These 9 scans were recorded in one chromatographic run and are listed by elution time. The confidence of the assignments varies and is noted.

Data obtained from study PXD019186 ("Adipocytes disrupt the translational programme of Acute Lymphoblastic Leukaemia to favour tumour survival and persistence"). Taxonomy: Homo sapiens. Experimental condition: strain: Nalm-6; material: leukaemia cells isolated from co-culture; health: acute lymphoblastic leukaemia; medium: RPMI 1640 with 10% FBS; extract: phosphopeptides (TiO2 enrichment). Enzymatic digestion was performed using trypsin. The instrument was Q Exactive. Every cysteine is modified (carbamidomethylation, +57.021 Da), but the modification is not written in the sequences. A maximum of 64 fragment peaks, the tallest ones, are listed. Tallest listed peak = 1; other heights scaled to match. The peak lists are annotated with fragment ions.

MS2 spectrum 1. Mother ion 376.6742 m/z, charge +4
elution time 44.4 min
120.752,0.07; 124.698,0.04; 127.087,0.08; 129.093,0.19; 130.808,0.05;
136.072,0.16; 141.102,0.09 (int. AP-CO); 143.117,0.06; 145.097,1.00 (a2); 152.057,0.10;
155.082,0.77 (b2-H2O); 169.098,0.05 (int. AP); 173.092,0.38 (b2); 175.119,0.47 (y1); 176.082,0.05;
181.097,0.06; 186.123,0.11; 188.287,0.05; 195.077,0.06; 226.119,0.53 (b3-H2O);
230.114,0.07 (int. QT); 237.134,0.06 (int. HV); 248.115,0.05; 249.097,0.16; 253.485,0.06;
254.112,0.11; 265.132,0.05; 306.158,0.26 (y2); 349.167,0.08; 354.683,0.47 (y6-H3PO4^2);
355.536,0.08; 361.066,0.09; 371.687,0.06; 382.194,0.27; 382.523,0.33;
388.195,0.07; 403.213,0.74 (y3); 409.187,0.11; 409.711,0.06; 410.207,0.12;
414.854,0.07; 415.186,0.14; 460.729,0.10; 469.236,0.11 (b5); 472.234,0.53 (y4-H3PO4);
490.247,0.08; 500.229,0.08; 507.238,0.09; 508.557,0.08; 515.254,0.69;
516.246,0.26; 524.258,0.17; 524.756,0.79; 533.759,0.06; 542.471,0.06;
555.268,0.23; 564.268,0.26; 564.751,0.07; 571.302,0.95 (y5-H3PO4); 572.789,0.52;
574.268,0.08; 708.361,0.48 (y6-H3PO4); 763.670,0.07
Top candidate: ATAPQTQHVS(+79.97)PMR
P(correct): 99%
Modifications: phosphorylation on S10; Monoisotopic mass: 1502.6701 Da; Cleavages seen: 5 of 12

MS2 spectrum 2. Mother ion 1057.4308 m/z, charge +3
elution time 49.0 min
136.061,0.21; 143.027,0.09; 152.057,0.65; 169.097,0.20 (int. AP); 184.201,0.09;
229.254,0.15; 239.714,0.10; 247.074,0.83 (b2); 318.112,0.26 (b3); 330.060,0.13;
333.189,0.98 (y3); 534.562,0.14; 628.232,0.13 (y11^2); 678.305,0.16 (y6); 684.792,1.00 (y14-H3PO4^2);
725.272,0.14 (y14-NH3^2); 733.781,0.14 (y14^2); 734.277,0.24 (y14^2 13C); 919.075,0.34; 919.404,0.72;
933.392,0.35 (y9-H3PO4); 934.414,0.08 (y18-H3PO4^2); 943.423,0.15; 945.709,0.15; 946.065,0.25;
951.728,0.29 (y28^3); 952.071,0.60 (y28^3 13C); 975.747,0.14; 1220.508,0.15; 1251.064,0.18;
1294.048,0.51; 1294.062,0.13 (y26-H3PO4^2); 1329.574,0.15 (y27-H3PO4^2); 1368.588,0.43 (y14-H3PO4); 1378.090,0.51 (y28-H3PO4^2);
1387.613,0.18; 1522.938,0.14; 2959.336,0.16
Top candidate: MDAPASGSACSGLNKQEPGGSHGS(+79.97)ETEDTGR
P(correct): 85%
Modifications: phosphorylation on S24; Monoisotopic mass: 3169.2714 Da; Cleavages seen: 6 of 30

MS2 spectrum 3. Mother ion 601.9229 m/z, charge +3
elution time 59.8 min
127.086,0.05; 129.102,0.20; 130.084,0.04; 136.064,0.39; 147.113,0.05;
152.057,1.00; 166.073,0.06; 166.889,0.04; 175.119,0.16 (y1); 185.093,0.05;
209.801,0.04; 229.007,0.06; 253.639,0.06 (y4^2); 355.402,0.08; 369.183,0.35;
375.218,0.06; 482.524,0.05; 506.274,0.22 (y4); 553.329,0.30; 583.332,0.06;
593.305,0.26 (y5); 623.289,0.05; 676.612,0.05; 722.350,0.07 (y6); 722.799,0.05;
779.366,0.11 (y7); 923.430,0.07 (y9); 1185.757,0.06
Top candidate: T(+79.97)HSTSSSLGSGESPFSR
P(correct): 30%
Other candidates: THSTSSS(+79.97)LGSGESPFSR (prob. 15%); THSTSS(+79.97)SLGSGESPFSR (prob. 10%); THSTS(+79.97)SSLGSGESPFSR (prob. 10%)
The fragments leave the site open.

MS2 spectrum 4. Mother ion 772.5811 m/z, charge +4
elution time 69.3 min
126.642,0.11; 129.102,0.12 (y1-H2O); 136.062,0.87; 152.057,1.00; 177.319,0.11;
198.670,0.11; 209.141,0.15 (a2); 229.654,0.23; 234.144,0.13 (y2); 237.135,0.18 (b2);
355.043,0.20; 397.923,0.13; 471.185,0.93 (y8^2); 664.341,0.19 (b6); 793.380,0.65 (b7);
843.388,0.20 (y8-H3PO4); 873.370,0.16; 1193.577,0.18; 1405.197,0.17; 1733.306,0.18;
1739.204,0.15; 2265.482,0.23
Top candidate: HVIADQEVMETNRVES(+79.97)VEPS(+79.97)ENEASK
P(correct): 40%
Other candidates: HVIADQEVMET(+79.97)NRVESVEPS(+79.97)ENEASK (prob. 15%)
The fragments leave the site open.

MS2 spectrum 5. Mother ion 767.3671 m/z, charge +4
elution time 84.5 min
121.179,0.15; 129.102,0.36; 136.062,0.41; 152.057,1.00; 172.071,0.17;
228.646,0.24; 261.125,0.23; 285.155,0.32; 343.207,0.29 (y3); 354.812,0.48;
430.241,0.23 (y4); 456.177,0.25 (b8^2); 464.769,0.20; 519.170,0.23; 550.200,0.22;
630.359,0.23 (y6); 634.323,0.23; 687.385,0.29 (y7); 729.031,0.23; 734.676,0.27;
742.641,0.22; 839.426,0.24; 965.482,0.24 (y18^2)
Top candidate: KTS(+79.97)EDQAAILPGKLELCSDDQGSLSPAR
P(correct): 45%
Other candidates: KT(+79.97)SEDQAAILPGKLELCSDDQGSLSPAR (prob. 15%)
The fragments leave the site open.

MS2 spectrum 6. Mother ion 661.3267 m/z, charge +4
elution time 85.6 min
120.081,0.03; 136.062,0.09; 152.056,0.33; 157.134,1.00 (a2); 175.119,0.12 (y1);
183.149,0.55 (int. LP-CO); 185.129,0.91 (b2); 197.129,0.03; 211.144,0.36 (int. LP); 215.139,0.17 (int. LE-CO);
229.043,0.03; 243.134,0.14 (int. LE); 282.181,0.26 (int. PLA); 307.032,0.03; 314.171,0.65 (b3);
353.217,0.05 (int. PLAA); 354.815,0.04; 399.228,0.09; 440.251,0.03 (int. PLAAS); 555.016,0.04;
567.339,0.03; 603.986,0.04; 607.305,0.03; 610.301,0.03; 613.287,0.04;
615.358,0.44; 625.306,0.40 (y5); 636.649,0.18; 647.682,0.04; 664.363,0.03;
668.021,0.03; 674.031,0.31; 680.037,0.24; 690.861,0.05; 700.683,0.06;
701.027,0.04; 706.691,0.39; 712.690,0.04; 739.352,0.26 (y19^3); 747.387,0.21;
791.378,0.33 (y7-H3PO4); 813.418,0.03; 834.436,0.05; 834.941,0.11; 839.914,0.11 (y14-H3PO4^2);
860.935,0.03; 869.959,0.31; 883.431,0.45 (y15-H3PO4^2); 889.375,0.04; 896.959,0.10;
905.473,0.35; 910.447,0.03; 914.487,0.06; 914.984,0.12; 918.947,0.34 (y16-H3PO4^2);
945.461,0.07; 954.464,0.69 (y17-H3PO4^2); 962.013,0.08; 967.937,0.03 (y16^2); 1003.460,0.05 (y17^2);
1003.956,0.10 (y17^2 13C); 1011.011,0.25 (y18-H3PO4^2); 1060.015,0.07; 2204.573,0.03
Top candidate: ALELPLAASSIPRPRT(+79.97)PS(+79.97)PESHR
P(correct): 60%
Other candidates: ALELPLAASS(+79.97)IPRPRTPS(+79.97)PESHR (prob. 35%)
The fragments leave the site open.

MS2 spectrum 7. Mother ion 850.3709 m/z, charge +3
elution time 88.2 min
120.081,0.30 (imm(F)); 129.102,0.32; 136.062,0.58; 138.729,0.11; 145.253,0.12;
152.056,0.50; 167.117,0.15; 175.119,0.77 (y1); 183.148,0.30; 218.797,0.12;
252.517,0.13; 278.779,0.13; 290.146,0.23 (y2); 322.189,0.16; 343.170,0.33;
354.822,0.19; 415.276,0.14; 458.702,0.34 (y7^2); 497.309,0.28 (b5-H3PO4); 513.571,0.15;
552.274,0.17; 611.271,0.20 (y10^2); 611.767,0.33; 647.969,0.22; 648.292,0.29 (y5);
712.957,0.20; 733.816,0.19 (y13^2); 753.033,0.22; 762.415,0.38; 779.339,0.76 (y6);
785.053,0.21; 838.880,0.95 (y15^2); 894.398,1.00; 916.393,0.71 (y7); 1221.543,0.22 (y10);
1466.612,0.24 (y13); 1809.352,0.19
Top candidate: KLTAT(+79.97)PT(+79.97)PLGGMTGFHMQTEDR
P(correct): 75%
Other candidates: KLT(+79.97)ATPT(+79.97)PLGGMTGFHMQTEDR (prob. 15%)
The fragments leave the site open.

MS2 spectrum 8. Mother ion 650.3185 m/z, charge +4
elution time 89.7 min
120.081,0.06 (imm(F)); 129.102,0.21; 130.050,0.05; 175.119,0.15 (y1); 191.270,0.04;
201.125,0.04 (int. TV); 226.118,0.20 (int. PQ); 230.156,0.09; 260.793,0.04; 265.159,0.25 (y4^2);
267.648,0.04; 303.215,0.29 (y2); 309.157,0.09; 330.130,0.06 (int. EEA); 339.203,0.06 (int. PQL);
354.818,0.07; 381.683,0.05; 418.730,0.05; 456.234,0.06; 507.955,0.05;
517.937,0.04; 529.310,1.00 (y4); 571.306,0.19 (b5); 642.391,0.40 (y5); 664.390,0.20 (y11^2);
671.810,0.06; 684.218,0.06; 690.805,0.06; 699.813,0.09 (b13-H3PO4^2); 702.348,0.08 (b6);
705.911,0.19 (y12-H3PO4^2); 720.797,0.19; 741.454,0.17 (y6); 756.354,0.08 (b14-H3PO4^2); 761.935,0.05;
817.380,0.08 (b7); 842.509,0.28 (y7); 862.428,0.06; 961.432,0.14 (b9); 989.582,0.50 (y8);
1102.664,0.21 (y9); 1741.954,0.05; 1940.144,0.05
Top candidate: KIEEAMDGSET(+79.97)PQLFTVLPEKR
P(correct): 99%
Modifications: phosphorylation on T11; Monoisotopic mass: 2597.2448 Da; Cleavages seen: 13 of 21; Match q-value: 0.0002

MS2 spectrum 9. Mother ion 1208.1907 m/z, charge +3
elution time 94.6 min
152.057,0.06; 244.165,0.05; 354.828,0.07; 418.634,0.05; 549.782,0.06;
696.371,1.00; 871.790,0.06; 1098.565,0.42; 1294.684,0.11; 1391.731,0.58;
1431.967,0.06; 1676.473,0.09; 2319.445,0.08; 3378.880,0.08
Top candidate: unidentified